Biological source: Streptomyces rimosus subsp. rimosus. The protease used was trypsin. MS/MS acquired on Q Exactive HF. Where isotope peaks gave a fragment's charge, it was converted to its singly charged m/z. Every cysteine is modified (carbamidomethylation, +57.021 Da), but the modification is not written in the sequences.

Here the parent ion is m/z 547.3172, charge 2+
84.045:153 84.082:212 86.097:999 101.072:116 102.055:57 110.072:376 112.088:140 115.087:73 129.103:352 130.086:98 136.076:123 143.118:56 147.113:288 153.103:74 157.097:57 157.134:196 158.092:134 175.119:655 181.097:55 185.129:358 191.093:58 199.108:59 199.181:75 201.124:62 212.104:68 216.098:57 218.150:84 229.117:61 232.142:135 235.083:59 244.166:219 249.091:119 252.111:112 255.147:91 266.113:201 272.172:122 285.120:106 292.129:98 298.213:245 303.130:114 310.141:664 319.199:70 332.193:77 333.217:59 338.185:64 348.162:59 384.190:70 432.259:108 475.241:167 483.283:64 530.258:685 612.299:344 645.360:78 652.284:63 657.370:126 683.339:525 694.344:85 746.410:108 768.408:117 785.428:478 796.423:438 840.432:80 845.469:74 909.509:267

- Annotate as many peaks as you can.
  86.10 imm(L/I), 110.07 imm(H), 112.09 imm(R-17), 136.08 imm(Y), 157.13 a(2), 158.09 y(1)-17, 175.12 y(1), 185.13 b(2), 298.21 b(3), 338.19 y(2), 475.24 y(3), 612.30 y(4), 683.34 y(5), 796.42 y(6), 909.51 y(7)

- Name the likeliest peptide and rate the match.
  LALLAHHYR (very high, 99%)

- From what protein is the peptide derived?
  L-cysteine:1D-myo-inositol 2-amino-2-deoxy-alpha-D-glucopyranoside ligase (mshC, A0ABY3Z9M7), residues 312 to 320.

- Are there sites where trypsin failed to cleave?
  There are none.